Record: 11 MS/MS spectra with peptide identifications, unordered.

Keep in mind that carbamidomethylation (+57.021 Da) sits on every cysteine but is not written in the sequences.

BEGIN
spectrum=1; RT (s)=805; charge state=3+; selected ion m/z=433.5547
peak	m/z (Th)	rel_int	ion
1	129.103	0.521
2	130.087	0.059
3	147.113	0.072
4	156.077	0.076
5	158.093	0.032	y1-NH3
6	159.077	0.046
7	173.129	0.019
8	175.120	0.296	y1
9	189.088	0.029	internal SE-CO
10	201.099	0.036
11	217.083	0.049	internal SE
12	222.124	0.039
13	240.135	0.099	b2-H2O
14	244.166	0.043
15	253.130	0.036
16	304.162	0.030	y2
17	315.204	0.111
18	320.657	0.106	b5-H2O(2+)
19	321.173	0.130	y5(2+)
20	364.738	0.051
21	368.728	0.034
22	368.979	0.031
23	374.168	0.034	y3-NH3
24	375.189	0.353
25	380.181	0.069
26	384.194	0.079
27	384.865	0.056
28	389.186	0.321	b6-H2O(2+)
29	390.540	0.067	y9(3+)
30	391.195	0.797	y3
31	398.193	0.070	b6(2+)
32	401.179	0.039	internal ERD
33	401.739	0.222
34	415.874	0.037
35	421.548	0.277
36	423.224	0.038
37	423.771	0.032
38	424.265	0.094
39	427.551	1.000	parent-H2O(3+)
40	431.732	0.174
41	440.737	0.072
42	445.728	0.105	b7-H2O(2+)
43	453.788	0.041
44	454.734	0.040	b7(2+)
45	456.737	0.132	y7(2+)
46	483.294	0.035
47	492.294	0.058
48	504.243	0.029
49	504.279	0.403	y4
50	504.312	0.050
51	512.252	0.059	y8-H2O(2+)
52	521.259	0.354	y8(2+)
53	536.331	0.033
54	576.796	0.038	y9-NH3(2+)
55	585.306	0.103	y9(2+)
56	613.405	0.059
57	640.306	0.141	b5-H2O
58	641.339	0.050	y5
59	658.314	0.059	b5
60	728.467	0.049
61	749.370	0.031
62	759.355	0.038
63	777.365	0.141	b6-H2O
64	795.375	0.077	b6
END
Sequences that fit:
#1 EKERDHISER - confident, 99%

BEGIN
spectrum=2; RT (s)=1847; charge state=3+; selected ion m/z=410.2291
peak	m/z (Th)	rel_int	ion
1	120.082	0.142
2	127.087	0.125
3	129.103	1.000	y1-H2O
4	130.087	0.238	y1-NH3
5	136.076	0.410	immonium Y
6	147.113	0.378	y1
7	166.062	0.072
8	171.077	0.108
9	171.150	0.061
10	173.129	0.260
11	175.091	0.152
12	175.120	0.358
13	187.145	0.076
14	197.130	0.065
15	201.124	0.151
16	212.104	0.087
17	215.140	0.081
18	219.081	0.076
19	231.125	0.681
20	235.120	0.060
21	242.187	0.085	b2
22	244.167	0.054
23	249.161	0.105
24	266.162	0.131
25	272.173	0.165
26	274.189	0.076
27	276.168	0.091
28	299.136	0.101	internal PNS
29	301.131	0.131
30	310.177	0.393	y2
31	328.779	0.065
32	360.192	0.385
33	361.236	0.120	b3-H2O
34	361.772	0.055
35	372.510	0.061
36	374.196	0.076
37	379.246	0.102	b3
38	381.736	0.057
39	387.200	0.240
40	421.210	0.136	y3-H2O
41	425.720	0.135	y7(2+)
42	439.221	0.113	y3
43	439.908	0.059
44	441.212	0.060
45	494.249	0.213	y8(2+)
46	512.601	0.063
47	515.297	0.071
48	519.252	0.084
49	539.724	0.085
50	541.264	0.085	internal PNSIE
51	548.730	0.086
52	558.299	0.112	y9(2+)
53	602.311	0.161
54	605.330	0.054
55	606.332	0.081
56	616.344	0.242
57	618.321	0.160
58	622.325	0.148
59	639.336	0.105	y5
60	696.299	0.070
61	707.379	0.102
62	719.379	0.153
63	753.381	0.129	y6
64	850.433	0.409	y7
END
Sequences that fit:
#1 IKHPNSIEYK - confident, 99%

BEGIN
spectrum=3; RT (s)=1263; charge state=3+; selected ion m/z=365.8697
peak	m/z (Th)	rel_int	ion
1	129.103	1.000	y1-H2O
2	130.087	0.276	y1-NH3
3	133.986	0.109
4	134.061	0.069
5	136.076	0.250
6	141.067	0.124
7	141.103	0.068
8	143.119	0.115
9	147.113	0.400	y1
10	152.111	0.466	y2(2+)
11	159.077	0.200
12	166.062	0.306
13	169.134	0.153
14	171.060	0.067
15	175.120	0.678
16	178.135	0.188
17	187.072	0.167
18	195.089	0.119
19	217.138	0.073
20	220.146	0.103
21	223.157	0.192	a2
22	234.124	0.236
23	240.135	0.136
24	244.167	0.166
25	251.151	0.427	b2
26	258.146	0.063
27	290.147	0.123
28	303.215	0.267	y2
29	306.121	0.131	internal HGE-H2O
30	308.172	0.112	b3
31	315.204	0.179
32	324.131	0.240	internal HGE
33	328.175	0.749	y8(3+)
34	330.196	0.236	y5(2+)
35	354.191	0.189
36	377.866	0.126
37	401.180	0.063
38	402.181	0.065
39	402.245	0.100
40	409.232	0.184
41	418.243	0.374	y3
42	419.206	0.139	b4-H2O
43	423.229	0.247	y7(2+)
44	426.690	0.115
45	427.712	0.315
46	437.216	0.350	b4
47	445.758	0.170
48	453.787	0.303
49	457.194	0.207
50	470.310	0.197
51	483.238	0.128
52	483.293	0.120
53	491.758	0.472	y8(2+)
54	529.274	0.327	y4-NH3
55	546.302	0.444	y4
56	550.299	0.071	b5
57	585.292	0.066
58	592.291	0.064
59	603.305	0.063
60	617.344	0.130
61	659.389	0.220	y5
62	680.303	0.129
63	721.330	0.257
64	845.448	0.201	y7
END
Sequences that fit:
#1 LHGELQDRK - confident, 99%

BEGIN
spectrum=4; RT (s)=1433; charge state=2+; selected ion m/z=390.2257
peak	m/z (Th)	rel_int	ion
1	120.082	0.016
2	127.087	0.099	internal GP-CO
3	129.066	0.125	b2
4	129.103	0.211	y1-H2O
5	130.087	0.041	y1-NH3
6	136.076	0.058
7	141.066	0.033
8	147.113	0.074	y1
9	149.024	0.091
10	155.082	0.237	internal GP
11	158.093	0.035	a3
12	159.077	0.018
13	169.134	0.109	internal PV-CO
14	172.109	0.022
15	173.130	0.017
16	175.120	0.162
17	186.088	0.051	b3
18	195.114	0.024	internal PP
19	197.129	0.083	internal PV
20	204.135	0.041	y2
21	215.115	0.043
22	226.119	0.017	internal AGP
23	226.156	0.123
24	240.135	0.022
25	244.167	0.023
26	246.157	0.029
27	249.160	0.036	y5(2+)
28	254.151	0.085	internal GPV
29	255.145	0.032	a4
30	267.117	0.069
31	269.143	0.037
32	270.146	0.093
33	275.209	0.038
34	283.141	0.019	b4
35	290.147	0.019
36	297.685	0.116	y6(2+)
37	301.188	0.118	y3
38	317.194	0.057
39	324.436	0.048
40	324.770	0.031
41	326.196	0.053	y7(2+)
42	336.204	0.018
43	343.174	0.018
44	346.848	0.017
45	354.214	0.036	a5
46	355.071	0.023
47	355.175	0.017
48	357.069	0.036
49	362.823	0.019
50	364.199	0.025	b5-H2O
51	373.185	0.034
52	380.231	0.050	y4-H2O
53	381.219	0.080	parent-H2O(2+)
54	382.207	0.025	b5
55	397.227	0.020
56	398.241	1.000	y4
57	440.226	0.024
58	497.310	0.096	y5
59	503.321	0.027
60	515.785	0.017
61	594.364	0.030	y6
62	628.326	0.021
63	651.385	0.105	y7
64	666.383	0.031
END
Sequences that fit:
#1 GAGPVPPGK - confident, 99%

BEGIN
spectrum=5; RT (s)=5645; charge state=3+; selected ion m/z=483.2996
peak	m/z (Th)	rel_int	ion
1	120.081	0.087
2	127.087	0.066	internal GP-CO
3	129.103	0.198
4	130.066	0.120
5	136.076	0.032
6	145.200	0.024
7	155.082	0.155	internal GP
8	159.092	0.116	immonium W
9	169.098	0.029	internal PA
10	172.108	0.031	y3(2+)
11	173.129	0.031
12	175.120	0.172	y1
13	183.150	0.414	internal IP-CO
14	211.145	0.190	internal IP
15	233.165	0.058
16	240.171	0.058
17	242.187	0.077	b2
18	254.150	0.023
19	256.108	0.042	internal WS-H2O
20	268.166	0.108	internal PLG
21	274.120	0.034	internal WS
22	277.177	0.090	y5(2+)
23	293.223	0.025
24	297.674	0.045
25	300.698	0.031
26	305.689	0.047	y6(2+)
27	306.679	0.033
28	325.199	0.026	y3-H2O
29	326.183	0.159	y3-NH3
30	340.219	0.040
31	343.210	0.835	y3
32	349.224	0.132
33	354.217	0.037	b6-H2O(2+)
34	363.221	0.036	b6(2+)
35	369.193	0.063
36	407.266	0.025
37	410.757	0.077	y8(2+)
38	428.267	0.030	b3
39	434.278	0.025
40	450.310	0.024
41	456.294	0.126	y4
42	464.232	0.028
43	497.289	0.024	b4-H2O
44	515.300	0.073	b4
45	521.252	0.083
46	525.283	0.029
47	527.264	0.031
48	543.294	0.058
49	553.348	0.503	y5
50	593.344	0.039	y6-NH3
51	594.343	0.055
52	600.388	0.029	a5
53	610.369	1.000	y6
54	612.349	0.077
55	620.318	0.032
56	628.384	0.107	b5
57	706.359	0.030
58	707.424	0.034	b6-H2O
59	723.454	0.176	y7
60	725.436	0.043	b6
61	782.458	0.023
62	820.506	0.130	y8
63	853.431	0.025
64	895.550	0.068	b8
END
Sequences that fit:
#1 LKWSIPLGPIPAR - confident, 99%

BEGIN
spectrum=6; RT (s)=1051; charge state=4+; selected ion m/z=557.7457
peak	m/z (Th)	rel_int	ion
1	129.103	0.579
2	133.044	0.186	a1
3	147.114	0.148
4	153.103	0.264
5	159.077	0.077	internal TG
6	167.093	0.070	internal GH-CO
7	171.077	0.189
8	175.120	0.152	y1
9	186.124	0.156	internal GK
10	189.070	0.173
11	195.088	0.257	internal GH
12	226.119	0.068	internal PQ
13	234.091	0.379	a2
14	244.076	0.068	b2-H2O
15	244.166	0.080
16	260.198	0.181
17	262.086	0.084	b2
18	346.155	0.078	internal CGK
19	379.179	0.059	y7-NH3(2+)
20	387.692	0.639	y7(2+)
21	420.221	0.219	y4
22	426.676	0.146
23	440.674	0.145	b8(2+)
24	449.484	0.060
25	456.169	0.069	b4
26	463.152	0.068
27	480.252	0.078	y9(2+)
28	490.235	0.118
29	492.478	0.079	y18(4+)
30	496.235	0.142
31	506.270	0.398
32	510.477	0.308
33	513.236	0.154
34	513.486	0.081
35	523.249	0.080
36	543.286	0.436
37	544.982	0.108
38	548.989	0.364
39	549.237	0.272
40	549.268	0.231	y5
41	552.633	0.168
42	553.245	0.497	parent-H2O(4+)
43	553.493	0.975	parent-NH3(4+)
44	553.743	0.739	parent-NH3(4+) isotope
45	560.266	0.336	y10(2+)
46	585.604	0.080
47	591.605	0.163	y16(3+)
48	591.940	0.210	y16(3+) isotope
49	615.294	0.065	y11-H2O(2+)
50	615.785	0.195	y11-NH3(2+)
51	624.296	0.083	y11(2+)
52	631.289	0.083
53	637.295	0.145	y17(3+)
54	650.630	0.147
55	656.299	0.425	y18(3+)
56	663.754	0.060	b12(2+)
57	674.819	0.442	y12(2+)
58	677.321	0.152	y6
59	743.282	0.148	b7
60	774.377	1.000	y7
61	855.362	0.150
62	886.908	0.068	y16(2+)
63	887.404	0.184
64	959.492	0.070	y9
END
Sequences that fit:
#1 CTGHSAEHTQCGKPQESTGR - confident, 99%

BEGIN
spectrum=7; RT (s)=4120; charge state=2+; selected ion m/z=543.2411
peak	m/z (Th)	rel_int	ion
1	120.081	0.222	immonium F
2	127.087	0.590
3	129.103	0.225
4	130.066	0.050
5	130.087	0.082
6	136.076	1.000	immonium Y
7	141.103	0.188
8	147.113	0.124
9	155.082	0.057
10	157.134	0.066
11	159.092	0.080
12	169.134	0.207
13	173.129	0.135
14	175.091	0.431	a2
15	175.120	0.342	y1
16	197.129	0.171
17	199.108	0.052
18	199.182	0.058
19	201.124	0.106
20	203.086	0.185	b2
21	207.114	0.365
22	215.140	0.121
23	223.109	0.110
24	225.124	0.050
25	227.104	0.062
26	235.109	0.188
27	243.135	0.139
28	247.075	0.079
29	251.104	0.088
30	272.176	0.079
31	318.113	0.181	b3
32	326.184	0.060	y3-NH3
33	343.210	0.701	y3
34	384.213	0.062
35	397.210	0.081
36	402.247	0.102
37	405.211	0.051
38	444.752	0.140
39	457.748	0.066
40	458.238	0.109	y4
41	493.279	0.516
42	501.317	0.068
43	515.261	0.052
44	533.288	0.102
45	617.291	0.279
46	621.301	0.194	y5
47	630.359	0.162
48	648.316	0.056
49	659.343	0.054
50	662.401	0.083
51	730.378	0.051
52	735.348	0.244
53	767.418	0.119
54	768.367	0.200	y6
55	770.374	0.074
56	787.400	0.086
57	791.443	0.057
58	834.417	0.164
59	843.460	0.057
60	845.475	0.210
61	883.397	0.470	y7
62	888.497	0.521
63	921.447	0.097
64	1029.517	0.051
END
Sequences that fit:
#1 AMDFYDPAR - confident, 99%

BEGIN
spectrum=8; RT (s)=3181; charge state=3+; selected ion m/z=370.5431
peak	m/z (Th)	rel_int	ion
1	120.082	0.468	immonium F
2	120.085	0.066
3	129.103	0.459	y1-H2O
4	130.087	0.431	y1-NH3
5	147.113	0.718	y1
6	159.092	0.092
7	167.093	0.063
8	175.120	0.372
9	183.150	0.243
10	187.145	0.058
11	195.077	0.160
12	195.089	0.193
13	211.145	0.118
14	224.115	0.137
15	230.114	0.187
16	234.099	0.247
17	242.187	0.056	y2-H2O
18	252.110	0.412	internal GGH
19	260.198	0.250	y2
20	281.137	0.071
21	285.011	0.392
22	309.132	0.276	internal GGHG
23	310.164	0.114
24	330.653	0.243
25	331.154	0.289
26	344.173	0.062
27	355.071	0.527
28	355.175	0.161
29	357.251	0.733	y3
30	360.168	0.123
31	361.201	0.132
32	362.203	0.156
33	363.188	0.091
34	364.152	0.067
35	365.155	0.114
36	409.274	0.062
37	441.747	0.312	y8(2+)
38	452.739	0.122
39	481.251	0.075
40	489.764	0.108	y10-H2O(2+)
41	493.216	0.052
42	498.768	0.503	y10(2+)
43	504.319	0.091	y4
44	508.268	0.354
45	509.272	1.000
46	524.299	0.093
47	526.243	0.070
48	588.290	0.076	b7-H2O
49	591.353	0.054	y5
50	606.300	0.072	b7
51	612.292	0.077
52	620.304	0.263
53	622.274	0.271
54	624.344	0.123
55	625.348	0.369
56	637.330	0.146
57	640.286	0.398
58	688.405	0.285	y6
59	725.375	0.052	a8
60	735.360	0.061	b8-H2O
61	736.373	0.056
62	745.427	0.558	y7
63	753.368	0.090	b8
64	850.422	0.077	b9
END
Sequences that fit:
#1 LGGHGPSFPLK - confident, 99%

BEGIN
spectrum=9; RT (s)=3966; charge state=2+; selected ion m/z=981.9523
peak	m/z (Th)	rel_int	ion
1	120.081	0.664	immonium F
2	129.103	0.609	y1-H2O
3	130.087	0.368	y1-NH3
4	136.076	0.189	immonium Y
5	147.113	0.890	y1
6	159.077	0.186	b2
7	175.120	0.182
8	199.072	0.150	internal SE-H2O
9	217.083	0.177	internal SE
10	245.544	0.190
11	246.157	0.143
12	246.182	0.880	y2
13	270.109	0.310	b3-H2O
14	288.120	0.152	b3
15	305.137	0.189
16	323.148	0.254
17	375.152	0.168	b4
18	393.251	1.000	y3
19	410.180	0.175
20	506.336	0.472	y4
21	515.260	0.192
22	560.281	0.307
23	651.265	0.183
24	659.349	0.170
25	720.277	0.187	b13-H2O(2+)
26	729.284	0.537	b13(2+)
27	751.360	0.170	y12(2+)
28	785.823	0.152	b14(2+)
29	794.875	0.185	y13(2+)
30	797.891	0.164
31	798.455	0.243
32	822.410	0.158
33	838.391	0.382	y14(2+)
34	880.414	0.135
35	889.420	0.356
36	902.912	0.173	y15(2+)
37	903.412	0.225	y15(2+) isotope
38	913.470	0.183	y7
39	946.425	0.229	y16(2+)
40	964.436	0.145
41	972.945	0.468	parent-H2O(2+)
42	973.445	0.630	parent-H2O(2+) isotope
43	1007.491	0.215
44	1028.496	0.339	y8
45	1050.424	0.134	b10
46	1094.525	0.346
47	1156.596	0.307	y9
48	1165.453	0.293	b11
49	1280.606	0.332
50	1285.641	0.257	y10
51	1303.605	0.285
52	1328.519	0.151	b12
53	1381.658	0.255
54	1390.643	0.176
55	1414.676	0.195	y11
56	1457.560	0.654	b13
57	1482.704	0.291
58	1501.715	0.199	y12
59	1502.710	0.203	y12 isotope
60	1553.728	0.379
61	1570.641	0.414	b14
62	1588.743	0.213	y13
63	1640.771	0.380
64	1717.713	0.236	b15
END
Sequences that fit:
#1 ASESSSEEKDDYEIFVK - confident, 99%

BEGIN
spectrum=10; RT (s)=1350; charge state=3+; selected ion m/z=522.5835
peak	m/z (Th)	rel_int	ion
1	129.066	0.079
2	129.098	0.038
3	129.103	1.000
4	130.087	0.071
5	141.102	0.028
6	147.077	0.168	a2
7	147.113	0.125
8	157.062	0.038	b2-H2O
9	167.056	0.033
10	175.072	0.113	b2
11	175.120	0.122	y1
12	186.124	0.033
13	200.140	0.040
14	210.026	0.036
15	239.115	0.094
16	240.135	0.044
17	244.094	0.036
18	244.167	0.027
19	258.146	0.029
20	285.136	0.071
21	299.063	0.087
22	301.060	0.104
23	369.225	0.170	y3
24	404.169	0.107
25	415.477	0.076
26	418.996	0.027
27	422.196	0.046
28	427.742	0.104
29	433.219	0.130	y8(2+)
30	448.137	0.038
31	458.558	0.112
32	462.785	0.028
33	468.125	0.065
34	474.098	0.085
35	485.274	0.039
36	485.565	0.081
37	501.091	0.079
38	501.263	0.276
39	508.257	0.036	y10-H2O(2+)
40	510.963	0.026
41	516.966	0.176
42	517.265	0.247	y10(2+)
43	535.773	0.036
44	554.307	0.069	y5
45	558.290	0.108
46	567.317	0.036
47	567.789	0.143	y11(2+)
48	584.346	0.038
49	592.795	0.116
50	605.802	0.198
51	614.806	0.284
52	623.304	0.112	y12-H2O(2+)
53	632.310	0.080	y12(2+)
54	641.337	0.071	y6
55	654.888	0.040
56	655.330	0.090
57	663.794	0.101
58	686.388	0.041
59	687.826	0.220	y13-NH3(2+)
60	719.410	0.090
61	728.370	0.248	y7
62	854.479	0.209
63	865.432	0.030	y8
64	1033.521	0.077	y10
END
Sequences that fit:
#1 SSQETPAHSSGQPPR - confident, 99%

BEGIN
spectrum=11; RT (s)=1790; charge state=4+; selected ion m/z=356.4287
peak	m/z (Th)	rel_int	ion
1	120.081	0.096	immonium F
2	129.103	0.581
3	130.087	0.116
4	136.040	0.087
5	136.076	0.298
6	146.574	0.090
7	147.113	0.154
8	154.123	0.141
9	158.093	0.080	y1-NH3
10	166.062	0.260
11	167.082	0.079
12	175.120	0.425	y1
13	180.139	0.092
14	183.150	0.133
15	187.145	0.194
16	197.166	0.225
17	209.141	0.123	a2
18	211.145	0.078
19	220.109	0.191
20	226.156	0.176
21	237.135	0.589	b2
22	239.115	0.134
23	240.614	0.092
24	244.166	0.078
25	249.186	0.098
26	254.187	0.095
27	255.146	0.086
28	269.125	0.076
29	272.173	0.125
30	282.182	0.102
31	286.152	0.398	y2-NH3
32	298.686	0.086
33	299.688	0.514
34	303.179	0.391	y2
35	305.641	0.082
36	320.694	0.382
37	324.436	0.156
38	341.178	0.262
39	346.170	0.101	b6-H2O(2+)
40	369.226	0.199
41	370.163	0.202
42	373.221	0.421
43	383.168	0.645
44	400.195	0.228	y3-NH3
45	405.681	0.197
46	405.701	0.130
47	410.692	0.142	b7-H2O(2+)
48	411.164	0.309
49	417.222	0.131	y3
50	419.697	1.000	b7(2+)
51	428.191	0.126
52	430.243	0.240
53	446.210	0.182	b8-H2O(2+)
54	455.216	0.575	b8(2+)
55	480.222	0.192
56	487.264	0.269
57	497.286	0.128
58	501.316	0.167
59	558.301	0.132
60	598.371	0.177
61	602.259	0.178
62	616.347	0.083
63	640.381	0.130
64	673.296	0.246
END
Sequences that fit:
#1 VHSFTHEAPNQR - confident, 99%

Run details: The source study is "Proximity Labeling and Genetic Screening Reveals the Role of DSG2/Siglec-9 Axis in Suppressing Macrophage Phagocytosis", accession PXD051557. The sample analysed here came from Homo sapiens. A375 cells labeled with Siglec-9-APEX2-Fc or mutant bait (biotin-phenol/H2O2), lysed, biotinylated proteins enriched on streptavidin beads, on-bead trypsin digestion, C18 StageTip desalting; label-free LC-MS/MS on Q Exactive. Sample details: strain: A375 melanoma cell line; material: cells; extract: streptavidin enrichment of biotinylated proteins. Enzymatic digestion was performed using trypsin. Measured on Q Exactive (HCD).